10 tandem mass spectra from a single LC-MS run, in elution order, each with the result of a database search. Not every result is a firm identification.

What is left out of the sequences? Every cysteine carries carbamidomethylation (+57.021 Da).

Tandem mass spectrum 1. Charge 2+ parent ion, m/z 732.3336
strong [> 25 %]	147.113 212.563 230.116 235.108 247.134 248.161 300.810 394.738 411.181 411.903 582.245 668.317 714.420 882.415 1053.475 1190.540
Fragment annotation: y1+ 147.113, y2+ 248.161, y8+ 882.415, y10+ 1053.475, y11+ 1190.540, b3+ 411.181, b5+ 582.245, internal-SF 235.108
Putative peptide: LCHGNPSFSSETK
Estimated confidence: good, 90%
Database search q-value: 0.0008; Residues the ladder does not order: L1-C2, G4-N5, P6-E11

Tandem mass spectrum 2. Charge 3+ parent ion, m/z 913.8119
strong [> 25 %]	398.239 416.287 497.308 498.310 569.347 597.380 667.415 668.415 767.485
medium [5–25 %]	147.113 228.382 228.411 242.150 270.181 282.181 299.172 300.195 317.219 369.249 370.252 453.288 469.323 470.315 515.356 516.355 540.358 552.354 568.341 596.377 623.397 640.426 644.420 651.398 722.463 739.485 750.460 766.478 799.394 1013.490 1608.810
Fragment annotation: y1+ 147.113, y7+ 799.394, y9+ 1013.490, y14+ 1608.810, b3+ 300.195, b3-H2O+ 282.181
Putative peptide: LSVLQM(ox)DVTKPEQIKDVHSEVAEK
Estimated confidence: tentative, 60%

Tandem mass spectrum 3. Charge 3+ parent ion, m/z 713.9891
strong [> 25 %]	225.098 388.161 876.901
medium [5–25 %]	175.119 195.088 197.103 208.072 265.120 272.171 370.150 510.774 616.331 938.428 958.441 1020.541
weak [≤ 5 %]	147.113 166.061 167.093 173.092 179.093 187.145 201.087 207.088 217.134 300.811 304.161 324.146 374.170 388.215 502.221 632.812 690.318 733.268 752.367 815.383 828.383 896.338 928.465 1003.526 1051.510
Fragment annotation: y1+ 175.119, y2+ 272.171, y8+ 1020.541, y8++ 510.774, y10++ 632.812, y11++ 690.318, y13++ 828.383, y14++ 876.901, y15++ 958.441, b2+ 225.098, b3+ 388.161, y8-NH3+ 1003.526, b2-H2O+ 207.088, b3-H2O+ 370.150, a2+ 197.103, internal-PFE 374.170, internal-PFEDED 733.268
Putative peptide: SHYPFEDEDGCVIYRPR
Estimated confidence: firm, 99%
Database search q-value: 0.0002; Protein match: C3 and PZP-like, alpha-2-macroglobulin domain containing 8 (Mug6, A0A8I6AG69); Residues the ladder does not order: S1-H2, F5-E6, E8-D9, G10-R15

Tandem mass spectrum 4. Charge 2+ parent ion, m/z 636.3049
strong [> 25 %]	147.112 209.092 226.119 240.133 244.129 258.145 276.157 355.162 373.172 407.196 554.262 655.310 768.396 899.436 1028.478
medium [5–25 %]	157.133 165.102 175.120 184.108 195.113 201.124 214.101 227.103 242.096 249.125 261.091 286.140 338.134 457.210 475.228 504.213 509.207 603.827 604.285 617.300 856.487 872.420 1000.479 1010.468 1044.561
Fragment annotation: y1+ 147.112, y2+ 276.157, y3+ 407.196, y4+ 554.262, y5+ 655.310, y6+ 768.396, y7+ 899.436, y8+ 1028.478, b2+ 244.129, b3+ 373.172, b4+ 504.213, b5+ 617.300, y2-H2O+ 258.145, y8-H2O+ 1010.468, b2-H2O+ 226.119, b2-NH3+ 227.103, b3-H2O+ 355.162, internal-TF 249.125, internal-EM 261.091, internal-TFME 509.207
Putative peptide: DKEMLTFMEK
Estimated confidence: firm, 99%
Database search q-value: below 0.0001; Residues the ladder does not order: D1-K2

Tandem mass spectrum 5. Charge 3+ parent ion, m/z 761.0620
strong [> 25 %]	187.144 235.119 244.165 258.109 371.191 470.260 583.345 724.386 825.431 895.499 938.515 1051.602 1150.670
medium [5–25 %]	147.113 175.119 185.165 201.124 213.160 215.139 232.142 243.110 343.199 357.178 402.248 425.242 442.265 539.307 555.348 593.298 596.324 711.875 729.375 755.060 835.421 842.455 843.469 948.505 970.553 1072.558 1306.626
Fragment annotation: y1+ 175.119, y5+ 729.375, y6+ 842.455, y7+ 970.553, y17++ 1072.558, b2+ 235.119, y6-NH3+ 825.431, precursor-H2O+++ 755.060
Putative peptide: HPYEVGIKEEEKLFMYLR
Estimated confidence: good, 90%
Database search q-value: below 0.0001; Protein match: Peroxisomal bifunctional enzyme (Ehhadh, P07896); Residues the ladder does not order: Y3-E11, F14-L17

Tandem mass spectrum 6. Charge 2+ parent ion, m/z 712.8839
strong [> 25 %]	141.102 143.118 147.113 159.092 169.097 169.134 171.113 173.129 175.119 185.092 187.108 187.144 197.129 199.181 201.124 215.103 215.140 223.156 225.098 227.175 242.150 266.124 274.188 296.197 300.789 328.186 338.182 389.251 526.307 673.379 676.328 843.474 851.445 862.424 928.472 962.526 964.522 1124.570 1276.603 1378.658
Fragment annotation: y1+ 147.113, y8+ 964.522, b2+ 215.140, b8+ 851.445, b2-H2O+ 197.129, b3-H2O+ 296.197, a2+ 187.144, imm. W 159.092
Putative peptide: LTVM(ox)LGGYWLQK
Estimated confidence: good, 90%
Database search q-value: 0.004; Protein match: Amine oxidase (Ppox, D3ZVN7); Residues the ladder does not order: L1-T2, V3-M4, L5-Y8, W9-Q11
Probably mixed in: GAHNGQGLGNAFLSHISACDGIFHLTR [z=4] - y1+ 175.119, b3+ 266.124, y3+ 389.251, y4+ 526.307, y5+ 673.379, y11+ 1276.603

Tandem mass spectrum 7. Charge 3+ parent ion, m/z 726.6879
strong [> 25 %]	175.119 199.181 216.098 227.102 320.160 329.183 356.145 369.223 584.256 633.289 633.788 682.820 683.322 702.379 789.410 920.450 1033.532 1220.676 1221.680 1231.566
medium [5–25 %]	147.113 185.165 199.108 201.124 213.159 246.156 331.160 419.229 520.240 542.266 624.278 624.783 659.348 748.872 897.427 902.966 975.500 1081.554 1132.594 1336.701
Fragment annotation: y1+ 147.113, y5+ 542.266, y10+ 1231.566, b2+ 216.098, b3+ 329.183
Putative peptide: TNIVFGTDVPCWFVHNSGK
Estimated confidence: good, 90%
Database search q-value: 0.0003; Residues the ladder does not order: T1-N2, V4-V9, P10-V14, H15-G18
Probably mixed in: GVYVLMSGLDLER [z=2] - y1+ 175.119, b3+ 320.160, b4+ 419.229, y6+ 702.379, y7+ 789.410, y8+ 920.450, y9+ 1033.532

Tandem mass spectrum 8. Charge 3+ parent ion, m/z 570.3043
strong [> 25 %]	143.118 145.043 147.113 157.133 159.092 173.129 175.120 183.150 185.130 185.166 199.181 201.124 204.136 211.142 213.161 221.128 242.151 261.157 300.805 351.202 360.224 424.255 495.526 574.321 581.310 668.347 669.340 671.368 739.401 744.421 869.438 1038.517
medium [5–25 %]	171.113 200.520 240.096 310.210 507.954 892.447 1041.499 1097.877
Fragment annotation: y1+ 147.113, y2+ 204.136, y3+ 351.202, y5+ 581.310, y6+ 668.347, y9+ 1038.517, b2+ 185.130, b7+ 671.368, y8-NH3+ 892.447, a2+ 157.133
Putative peptide: ALQSTAVEQISMVFGK
Estimated confidence: good, 90%
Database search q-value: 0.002; Protein match: Atypical kinase COQ8A, mitochondrial (Coq8a, Q5BJQ0); Residues the ladder does not order: A1-L2, Q3-V7, E8-I10, M12-V13

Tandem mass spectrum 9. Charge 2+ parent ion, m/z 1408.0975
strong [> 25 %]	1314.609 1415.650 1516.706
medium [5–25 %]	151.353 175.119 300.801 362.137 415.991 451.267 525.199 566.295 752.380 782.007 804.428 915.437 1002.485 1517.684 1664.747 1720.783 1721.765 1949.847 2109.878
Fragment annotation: y1+ 175.119, y3+ 451.267, y4+ 566.295, y5+ 752.380, y6+ 915.437, y7+ 1002.485, y10+ 1314.609, y11+ 1415.650, y12+ 1516.706, y14+ 1720.783, y16+ 1949.847, y17+ 2109.878, b3-H2O+ 362.137, b4-H2O+ 525.199
Putative peptide: EYSYYCDNGFTTPSQSYWDYLR
Estimated confidence: good, 90%
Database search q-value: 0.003; Residues the ladder does not order: E1-Y5, D7-N8, G9-F10, P13-Q15, Y20-L21

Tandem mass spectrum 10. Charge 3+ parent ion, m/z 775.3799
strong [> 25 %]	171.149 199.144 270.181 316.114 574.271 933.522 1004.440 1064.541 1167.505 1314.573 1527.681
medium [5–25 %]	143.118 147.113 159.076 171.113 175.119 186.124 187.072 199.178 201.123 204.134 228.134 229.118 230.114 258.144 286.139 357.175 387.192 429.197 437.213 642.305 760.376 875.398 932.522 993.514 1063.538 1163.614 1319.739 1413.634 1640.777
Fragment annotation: y1+ 175.119, y3+ 437.213, y4+ 574.271, y6+ 760.376, y7+ 875.398, y8+ 1004.440, y9+ 1167.505, y10+ 1314.573, y11+ 1413.634, y12+ 1527.681, y13+ 1640.777, b2+ 199.144, b3+ 270.181, y7-H2O++ 429.197, b10-NH3+ 993.514, a2+ 171.149, internal-VA-CO 143.118, internal-DA-CO 159.076, internal-VA 171.113, internal-DA 187.072, internal-LN 228.134, internal-AVD 286.139, internal-DAE 316.114, internal-ELN 357.175
Putative peptide: VVAVDAELNVFYEDSVHFDR
Estimated confidence: firm, 99%
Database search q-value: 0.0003; Protein match: Xylulose kinase (Xylb, Q3MIF4); Residues the ladder does not order: V4-E7, S15-V16, F18-D19

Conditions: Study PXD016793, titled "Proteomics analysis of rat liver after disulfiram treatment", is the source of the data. The specimen is from Rattus norvegicus. Recorded for this sample: strain: Sprague-Dawley; material: liver; treatment: disulfiram; dose: 100 mg/kg body weight; medium: standard diet; time: 12 weeks. Digestion enzyme: trypsin. Data were collected with HCD fragmentation on Q Exactive.